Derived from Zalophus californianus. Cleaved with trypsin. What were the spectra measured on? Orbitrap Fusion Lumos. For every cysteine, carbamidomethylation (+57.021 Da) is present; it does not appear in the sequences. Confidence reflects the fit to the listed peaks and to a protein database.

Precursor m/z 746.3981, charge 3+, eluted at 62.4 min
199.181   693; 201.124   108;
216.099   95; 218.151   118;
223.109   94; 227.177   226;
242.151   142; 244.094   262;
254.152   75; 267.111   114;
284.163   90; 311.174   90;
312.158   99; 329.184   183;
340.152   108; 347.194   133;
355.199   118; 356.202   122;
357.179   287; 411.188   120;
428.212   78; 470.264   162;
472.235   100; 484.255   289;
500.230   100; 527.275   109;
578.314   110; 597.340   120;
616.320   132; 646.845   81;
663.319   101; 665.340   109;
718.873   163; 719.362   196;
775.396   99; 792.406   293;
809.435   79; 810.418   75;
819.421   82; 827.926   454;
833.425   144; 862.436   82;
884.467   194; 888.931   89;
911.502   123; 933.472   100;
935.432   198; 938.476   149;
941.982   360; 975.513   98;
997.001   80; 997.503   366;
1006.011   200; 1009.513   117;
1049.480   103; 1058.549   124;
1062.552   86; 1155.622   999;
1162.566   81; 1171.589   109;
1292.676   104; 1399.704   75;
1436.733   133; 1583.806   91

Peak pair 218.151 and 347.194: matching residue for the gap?
The match is glutamate (E): gap 129.043, residue mass 129.043.

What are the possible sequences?
ILQDIAFGSHPFSQVLHEAK, 0.99

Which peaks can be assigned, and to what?
218.15: y(2)
347.19: y(3)
484.26: y(4)
597.34: y(5)
911.50: y(8)
1155.62: y(10)
578.31: y(10)++
1292.68: y(11)
646.85: y(11)++
1436.73: y(13)
718.87: y(13)++
1583.81: y(14)
792.41: y(14)++
827.93: y(15)++
884.47: y(16)++
941.98: y(17)++
1006.01: y(18)++
1062.55: y(19)++
227.18: b(2)
470.26: b(4)
201.12: y(2)-NH3
329.18: y(3)-H2O
933.47: y(17)-NH3++
997.00: y(18)-H2O++
997.50: y(18)-NH3++
199.18: a(2)
216.10: int(SQ)
242.15: int(LQ)
244.09: int(QD)
267.11: int(HE)
357.18: int(LQD)

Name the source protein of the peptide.
NADH-ubiquinone oxidoreductase 75 kDa subunit, mitochondrial (NDUFS1, A0A6J2CQR8), residues 451 to 470.